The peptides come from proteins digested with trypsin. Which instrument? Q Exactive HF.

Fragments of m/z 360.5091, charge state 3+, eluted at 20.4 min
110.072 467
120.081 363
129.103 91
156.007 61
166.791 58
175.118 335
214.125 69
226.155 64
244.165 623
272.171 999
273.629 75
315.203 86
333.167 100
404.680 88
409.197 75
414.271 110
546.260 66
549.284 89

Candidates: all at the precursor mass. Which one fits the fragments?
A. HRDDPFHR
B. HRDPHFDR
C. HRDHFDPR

Candidate C, HRDHFDPR. Looking at matched b and y ions, we get 2 for A, 2 for B and 6 for C.

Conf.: secure, 99%
Interpreted peaks: 110.07 [imm. H] | 120.08 [imm. F] | 175.12 [y1] | 272.17 [y2] | 273.63 [b4(2+)] | 404.68 [b6(2+)] | 409.20 [b3] | 546.26 [b4]